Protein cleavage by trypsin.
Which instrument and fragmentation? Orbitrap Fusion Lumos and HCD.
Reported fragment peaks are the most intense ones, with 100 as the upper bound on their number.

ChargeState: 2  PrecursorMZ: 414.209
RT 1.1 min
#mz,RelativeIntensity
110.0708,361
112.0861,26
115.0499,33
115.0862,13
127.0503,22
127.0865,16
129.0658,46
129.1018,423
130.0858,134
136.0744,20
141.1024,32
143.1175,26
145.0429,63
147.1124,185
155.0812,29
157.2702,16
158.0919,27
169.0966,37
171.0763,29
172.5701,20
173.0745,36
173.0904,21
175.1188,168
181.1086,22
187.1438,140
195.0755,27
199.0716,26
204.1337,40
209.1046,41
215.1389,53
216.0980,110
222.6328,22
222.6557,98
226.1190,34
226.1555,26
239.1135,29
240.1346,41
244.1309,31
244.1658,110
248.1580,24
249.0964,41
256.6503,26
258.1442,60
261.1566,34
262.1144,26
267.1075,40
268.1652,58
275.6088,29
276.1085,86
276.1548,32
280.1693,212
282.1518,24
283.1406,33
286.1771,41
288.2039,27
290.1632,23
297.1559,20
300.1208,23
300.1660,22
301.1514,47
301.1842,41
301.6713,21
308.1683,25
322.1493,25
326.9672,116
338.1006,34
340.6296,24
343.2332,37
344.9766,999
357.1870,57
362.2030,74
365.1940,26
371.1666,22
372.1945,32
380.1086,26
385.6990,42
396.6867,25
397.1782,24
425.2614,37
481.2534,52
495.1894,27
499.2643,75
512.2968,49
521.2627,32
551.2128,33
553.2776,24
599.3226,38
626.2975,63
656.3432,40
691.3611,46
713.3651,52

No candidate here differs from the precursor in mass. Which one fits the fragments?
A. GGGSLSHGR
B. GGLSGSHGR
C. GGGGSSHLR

Candidate C: GGGGSSHLR. The matched b and y ions number 7 for A, 6 for B and 12 for C.

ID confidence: high
Peak annotations: 175.12 is y_1 +R, 288.20 is y_2 +L, 425.26 is y_3 +H, 512.30 is y_4 +S, 256.65 is y_4++, 599.32 is y_5 +S, 300.17 is y_5++, 656.34 is y_6 +G, 713.37 is y_7 +G, 357.19 is y_7++, 385.70 is y_8++ +G, 115.05 is b_2 +GG, 158.09 is y_1-NH3, 110.07 is Imm-H, 112.09 is Imm-R-NH3